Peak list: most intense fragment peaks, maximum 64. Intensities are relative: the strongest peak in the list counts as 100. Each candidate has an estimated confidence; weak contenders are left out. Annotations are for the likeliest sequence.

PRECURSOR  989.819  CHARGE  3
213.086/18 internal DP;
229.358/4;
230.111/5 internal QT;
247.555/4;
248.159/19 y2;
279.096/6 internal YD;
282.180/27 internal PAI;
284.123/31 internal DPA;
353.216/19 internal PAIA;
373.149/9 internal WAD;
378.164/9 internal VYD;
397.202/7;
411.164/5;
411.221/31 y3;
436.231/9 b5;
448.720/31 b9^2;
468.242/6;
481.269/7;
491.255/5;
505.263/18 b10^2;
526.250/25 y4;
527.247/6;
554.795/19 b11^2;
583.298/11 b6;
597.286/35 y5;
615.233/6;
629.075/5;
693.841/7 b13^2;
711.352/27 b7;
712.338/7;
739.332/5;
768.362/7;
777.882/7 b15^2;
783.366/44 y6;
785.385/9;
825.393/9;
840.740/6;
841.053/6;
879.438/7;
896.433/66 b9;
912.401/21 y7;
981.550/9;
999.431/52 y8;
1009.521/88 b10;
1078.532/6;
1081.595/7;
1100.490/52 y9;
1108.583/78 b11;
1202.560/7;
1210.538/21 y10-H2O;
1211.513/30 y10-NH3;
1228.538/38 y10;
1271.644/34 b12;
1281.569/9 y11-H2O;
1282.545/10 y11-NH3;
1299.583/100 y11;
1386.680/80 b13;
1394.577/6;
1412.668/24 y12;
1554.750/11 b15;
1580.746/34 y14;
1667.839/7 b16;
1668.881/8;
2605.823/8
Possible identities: {"ALGGHFQGQLVYDPAIAQTSEWADYTK with an M+1 precursor": "99%"}
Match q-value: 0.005; Order not shown by the fragments: A1-H5, G8-Q9, P14-A15, T26-K27

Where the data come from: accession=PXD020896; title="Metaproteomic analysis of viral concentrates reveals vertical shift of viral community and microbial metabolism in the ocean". Seawater (100 L) filtered through 0.7 and 0.2 µm filters and concentrated by 10 kDa tangential flow filtration; proteins precipitated with TCA/acetone, trypsin-digested, fractionated by SCX and analysed by nano-LC on a Q Exactive using data-dependent HCD, label-free. Recorded for this sample: organism: marine metagenome; material: seawater viral concentrate; extract: exoproteins 10 kDa to 0.2 µm, TCA/acetone precipitated. Proteolytic enzyme: trypsin. Fragmentation: HCD; instrument: Q Exactive.